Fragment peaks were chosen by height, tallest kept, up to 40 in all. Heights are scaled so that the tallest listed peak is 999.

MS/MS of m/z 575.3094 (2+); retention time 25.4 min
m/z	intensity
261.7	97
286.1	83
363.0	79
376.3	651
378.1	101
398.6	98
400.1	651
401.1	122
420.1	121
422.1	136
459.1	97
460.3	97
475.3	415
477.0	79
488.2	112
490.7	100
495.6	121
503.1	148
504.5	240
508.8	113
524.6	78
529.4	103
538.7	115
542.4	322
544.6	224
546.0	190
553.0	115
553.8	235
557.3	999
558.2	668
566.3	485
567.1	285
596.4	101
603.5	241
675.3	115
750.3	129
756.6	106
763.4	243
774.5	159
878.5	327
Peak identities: 376.3 is y1 +K[+229.1629], 475.3 is y2 +V, 603.5 is y4 +GA, 763.4 is y5 +C[+57.0215], 878.5 is y6 +D, 675.3 is b7, 774.5 is b8 +V, 529.4 is y3-NH3, 566.3 is prec-H2O²⁺
Putative peptide: TAVDC[+57.0215]GAVK[+229.1629]
Estimated confidence: 99%
Lower-ranked matches: nothing close
Mods: carbamidomethylation on C5 and a TMT 6/10/11-plex tag on K9 | Theoretical neutral mass: 1148.6062 Da | Error: -1.7 ppm | Explained intensity: 31% | Cleavages seen: 5 of 8 | Protein match: Prosaposin (Psap, Q61207) | Protein positions: 38-46 | Observed mass: 1148.604 Da | Residues the ladder does not order: T1-V3, G6-A7

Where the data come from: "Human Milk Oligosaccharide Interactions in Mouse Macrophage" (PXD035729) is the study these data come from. Sample: Mus musculus. Recorded for this sample: strain: RAW 264.7; material: macrophage cells; extract: streptavidin enrichment of probe-crosslinked proteins. The digesting enzyme was trypsin. The method of fragmentation was CID. Low-resolution MS/MS; allow 0.5 m/z on fragment masses.